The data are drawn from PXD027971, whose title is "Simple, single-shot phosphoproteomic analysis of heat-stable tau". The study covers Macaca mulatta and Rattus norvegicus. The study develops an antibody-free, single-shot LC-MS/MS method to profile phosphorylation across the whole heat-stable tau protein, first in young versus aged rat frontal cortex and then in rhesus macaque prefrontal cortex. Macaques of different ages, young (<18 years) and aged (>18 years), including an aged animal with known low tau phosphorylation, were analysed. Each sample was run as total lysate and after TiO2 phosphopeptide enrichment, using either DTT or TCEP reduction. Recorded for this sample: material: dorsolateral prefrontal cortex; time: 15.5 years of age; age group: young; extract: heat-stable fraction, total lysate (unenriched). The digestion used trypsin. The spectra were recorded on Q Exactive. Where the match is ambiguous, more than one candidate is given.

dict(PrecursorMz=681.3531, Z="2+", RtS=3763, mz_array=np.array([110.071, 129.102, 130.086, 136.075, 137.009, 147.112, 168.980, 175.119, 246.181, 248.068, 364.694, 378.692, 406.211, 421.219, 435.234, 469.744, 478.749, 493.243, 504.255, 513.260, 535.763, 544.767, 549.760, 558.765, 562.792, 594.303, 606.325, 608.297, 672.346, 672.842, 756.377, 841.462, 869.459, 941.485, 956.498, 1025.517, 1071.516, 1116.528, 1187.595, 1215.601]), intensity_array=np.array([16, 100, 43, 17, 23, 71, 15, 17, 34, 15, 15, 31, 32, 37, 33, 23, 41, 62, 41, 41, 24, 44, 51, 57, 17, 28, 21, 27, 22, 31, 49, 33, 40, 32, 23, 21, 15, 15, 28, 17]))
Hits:
1. YTRPTHLSC[Carbamidomethyl]VK (near certain)
Mods: carbamidomethylation on C9
Elemental formula: C59H96N18O17S
Monoisotopic mass: 1360.6922 Da
Precursor error: -0.4 ppm
Bonds covered: 6 of 10
Measured neutral mass: 1360.692 Da
Order taken from the database: Y1-R3, P4-H6
Labelled peaks: y1-H2O+ = 129.102, y1+ = 147.112, y4+ = 493.243, b9++ = 558.765, b9-H2O++ = 549.760, b6+ = 756.377, y1-NH3+ = 130.086, b8++ = 478.749, b7+ = 869.459, b3+ = 421.219, y2+ = 246.181, b7++ = 435.234, a7+ = 841.462, y3+ = 406.211, y8+ = 941.485, b6++ = 378.692, precursor-NH3++ = 672.842, a10+ = 1187.595, b10++ = 608.297, b8+ = 956.498, b8-H2O++ = 469.744, precursor-H2O++ = 672.346, y5+ = 606.325, imm. Y = 136.075, b10+ = 1215.601, imm. H = 110.071, b9+ = 1116.528, internal SC[Carbamidomethyl] = 248.068